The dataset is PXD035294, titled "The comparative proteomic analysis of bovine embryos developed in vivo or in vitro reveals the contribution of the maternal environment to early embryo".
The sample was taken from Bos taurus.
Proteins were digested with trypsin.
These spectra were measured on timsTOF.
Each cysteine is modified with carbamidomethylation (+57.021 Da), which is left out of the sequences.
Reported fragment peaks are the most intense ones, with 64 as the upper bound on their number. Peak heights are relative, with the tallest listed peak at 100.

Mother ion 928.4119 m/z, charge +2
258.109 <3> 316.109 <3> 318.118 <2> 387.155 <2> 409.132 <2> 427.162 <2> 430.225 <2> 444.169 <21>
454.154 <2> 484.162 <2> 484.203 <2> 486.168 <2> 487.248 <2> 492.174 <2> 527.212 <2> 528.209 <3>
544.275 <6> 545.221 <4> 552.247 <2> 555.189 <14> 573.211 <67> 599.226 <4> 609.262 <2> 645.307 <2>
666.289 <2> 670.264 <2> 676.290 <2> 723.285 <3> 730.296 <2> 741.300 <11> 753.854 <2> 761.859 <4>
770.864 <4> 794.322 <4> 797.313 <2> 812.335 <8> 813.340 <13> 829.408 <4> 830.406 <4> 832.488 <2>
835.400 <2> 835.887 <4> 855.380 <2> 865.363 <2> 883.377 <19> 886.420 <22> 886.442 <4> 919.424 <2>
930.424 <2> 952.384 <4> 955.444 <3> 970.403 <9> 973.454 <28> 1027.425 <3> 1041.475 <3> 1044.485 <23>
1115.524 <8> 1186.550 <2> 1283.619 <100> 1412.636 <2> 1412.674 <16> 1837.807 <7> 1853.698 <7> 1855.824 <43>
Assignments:
258.109  int. EQ
316.109  b3
430.225  y4
444.169  b4
484.203  int. EQEP
487.248  y5
544.275  y6
545.221  a5
573.211  b5
645.307  y7
670.264  b6
723.285  b7-H2O
741.300  b7
761.859  y17-H2O++
770.864  y17++
794.322  b8-H2O
812.335  b8
829.408  y9
855.380  a9
865.363  b9-H2O
883.377  b9
886.420  y10
919.424  p-H2O++
952.384  b10-H2O
955.444  y11-H2O
970.403  b10
973.454  y11
1027.425  b11
1044.485  y12
1115.524  y13
1186.550  y14
1283.619  y15
1412.674  y16
1855.824  p
First choice: DAEQEPAAASGPSTGGDAPK
Est. probability: 99%
Molecular formula: C75H118N22O33; Bonds covered: 13 of 19; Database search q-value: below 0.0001; Species: Bos taurus; Residues whose order the peaks leave open: D1-E3, P12-S13, D17-K20